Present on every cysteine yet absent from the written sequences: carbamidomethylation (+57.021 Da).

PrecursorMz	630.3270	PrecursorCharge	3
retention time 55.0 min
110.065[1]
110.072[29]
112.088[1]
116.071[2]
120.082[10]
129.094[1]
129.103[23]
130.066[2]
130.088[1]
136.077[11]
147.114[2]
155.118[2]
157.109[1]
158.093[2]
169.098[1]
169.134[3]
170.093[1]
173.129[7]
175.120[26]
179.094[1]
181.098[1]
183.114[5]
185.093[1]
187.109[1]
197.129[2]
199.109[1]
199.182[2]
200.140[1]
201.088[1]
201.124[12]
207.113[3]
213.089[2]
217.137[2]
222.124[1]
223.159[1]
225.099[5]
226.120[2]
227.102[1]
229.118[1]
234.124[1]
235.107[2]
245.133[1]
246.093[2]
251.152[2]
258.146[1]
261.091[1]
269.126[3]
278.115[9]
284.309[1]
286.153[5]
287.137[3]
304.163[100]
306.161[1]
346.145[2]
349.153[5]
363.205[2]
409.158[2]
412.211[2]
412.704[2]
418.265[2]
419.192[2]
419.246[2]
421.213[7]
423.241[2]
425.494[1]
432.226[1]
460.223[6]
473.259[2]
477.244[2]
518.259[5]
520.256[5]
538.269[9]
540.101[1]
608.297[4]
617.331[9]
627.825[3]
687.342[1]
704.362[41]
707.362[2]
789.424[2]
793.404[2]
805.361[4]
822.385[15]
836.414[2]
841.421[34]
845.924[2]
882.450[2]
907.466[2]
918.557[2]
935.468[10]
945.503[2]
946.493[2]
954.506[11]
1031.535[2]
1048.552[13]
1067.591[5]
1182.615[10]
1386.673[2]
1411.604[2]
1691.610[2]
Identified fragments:
mz,ion
175.120,y1 +R
304.163,y2 +E
419.192,y3 +D
518.259,y4 +V
617.331,y5 +V
704.362,y6 +S
841.421,y7 +H
421.213,y7²⁺
954.506,y8 +I
1067.591,y9 +I
1182.615,y10 +D
200.140,b2 +KA
363.205,b3 +Y
477.244,b4 +N
608.297,b5 +M
707.362,b6 +V
822.385,b7 +D
935.468,b8 +I
1048.552,b9 +I
793.404,b14²⁺
157.109,y1-H2O
158.093,y1-NH3
286.153,y2-H2O
287.137,y2-NH3
687.342,y6-NH3
412.211,y7-H2O²⁺
412.704,y7-NH3²⁺
836.414,y14-H2O²⁺
183.114,b2-NH3
460.223,b4-NH3
805.361,b7-NH3
1031.535,b9-NH3
627.825,b11-H2O²⁺
169.098,SV-H2O internal
187.109,SV internal
201.124,DI-CO internal
207.113,AY-CO internal
225.099,HS internal
229.118,DI internal
235.107,AY internal
246.093,NM internal
251.152,IH internal
278.115,YN internal
346.145,MVD internal
349.153,AYN internal
409.158,YNM internal
423.241,HSVV internal
110.072,imm. H
112.088,imm. R-NH3
136.077,imm. Y
Assignment: KAYNMVDIIHSVVDER [0.99]
PTMs: none
Formula: C82H133N23O26S
Theoretical neutral mass: 1887.9513 Da
Precursor error: +4.2 ppm
Protein match: Propionyl-CoA carboxylase beta chain, mitochondrial (PCCB, P05166)
Residues: 312-327
Measured neutral mass: 1887.959 Da

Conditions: This one is from Homo sapiens. Spectra were acquired by HCD fragmentation.